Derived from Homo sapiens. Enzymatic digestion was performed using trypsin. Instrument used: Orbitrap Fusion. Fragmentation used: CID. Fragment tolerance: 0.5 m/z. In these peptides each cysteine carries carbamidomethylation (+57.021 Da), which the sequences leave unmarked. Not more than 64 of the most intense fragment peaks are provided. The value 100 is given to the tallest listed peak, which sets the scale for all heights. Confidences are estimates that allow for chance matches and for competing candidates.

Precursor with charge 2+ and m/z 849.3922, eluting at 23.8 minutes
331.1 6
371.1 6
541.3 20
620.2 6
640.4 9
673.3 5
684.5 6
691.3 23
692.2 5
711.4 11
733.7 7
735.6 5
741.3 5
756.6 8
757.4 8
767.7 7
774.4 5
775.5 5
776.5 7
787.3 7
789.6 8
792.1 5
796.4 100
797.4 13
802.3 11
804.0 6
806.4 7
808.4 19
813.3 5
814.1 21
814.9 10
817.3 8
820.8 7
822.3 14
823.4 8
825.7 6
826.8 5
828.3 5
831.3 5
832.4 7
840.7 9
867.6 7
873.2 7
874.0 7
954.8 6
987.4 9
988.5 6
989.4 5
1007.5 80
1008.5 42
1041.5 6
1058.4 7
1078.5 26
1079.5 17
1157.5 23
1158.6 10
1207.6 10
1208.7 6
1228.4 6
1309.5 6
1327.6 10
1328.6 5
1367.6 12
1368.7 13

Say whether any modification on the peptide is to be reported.
Negative.

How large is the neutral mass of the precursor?
Neutral mass = 2 × (m/z − 1.00728) = 1696.770 Da.

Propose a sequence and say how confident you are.
  CAVCEAPAQAVAVHSQ, probability 99%

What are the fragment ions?
b3 331.1 | y3 371.1 | y5 541.3 | b5 620.2 | y6 640.4 | b6-H2O 673.3 | y13++ 684.5 | b6 691.3 | b6 iso1 692.2 | y7 711.4 | y8-NH3 822.3 | y8-NH3 iso1 823.4 | a8 831.3 | b9 987.4 | b9 iso1 988.5 | y10 1007.5 | y10 iso1 1008.5 | b10-NH3 1041.5 | b10 1058.4 | y11 1078.5 | y11 iso1 1079.5 | b11 1157.5 | b11 iso1 1158.6 | y12 1207.6 | y12 iso1 1208.7 | b12 1228.4 | b13 1327.6 | b13 iso1 1328.6 | y13 1367.6

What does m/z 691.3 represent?
The peak at m/z 691.3 belongs to b6, i.e. the first 6 residues (CAVCEA), charge 1+.

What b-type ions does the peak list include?
b3, b5, b6, b9, b10, b11, b12 and b13.

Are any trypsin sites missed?
None were missed.